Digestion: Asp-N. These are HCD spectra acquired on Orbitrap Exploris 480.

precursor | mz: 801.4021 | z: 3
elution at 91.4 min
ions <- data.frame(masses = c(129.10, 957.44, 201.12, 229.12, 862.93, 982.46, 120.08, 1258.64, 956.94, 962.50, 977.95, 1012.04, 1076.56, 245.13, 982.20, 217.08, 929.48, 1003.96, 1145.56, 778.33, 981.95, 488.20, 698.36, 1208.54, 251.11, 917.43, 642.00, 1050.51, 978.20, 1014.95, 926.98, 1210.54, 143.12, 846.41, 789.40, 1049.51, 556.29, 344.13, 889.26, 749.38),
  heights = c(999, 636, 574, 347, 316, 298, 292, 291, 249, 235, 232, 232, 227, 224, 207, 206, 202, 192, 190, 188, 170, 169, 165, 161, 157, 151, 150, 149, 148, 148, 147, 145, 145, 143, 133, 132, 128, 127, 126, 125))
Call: SSSRAQQALSELHTVEKAVEMT
Est. probability: 0.90
Other candidates: none
Mods: none
Elemental formula: C99H168N30O37S
Precursor error: -2.6 ppm
Intensity explained: 27%
Bond coverage: 10 of 21
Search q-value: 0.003
Measured neutral mass: 2401.184 Da
Peptide ends: one end was not made by the enzyme
Order taken from the database: S1-A5, Q6-L9, S10-E11, T14-E16, M21-T22
Peak identities: 245.13 b5^2; 251.11 y2; 698.36 b13^2; 789.40 b15-H2O^2; 862.93 b16^2; 926.98 b17^2; 929.48 b9; 962.50 b18^2; 1012.04 b19^2; 1076.56 b20^2; 1145.56 b11; 1258.64 b12